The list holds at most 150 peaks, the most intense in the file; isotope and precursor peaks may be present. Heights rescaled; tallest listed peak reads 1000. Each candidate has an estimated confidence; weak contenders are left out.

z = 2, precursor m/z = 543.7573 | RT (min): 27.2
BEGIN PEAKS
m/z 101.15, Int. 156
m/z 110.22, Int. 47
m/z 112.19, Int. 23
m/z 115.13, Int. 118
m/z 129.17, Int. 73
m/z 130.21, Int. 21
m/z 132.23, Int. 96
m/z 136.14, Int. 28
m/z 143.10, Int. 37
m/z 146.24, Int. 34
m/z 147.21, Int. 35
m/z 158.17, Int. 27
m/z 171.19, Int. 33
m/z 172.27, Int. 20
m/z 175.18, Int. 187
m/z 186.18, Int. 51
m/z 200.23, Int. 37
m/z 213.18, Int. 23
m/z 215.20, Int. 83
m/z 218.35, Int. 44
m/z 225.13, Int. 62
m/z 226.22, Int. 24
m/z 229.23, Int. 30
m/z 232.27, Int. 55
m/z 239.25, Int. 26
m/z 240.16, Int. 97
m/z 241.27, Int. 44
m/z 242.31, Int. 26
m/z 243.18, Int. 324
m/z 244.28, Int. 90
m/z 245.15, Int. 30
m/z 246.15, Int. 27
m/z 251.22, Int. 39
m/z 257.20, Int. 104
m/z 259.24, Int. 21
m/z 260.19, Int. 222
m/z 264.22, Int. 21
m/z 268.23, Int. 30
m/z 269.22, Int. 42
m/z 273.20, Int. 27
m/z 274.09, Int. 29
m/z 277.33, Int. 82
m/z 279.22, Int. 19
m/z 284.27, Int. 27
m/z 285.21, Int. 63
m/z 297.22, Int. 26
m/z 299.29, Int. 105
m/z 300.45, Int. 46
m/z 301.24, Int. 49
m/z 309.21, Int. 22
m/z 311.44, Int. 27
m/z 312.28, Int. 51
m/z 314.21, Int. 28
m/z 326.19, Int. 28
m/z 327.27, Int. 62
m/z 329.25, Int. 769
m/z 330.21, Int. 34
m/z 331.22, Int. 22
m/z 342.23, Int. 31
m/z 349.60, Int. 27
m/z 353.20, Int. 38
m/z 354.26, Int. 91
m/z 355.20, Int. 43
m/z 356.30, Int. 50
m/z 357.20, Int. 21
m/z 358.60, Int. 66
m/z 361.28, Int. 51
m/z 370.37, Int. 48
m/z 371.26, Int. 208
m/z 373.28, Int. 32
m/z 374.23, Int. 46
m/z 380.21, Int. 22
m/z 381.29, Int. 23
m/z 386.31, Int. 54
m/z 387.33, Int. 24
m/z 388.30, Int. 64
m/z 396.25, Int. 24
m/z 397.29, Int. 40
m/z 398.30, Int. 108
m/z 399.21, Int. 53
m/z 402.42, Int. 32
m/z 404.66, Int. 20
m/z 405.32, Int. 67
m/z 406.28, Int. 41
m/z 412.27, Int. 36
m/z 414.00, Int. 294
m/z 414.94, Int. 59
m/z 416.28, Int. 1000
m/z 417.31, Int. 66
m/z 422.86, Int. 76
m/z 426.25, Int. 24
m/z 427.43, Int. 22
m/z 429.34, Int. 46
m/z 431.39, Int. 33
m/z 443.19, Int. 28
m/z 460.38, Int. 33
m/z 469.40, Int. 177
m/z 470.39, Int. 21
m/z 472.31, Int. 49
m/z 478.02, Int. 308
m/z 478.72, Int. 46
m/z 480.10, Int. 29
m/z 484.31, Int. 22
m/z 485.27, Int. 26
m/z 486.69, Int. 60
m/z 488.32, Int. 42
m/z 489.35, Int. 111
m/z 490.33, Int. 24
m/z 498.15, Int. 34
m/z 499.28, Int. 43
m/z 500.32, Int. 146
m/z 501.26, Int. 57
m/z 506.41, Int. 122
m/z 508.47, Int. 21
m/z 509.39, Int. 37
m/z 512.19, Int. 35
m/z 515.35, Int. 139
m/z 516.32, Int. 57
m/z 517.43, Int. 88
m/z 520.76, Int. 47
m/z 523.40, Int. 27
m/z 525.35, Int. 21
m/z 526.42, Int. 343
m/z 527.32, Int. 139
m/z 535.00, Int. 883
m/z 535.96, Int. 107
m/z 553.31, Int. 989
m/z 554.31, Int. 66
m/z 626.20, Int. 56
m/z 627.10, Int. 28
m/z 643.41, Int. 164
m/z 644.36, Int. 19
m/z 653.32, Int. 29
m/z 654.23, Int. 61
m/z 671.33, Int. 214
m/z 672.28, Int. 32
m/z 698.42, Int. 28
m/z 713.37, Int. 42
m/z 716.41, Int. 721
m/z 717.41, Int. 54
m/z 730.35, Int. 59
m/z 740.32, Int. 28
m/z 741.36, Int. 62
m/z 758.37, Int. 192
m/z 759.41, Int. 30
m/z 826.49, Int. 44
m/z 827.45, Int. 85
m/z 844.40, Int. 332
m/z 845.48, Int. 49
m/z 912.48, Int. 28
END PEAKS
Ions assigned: 175.18 [y1], 232.27 [y2], 329.25 [y3], 416.28 [y4], 553.31 [y5], 277.33 [y5(2+)], 716.41 [y6], 844.40 [y7], 515.35 [y9(2+)], 115.13 [b2], 243.18 [b3], 371.26 [b4], 671.33 [b6], 758.37 [b7], 912.48 [b9], 158.17 [y1-17], 398.30 [y4-18], 698.42 [y6-18], 826.49 [y7-18], 225.13 [b3-18], 353.20 [b4-18], 354.26 [b4-17], 653.32 [b6-18], 740.32 [b7-18], 741.36 [b7-17], 215.20 [a3 or y2-17], 827.45 [y7-17 or a8], 535.00 [precursor-18(2+)], 110.22 [imm(H)], 136.14 [imm(Y)], 417.31 [y4 isotope], 554.31 [y5 isotope], 672.28 [b6 isotope], 717.41 [y6 isotope], 759.41 [b7 isotope], 845.48 [y7 isotope]
Best match: GGQQYHSPGR
Reliability: very strong
Mods: none; Monoisotopic mass: 1085.5003 Da; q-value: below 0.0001; Observed mass: 1085.500 Da; Order not fixed by the main ion series: none

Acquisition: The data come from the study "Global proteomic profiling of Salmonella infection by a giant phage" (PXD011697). Sample from Salmonella phage SPN3US. Experimental condition: material: cells; medium: M9CA medium with glucose. Digestion of the proteins employed trypsin. Acquisition was done on Orbitrap Fusion Lumos. Fragments were measured at unit resolution, so match them within 0.5 m/z.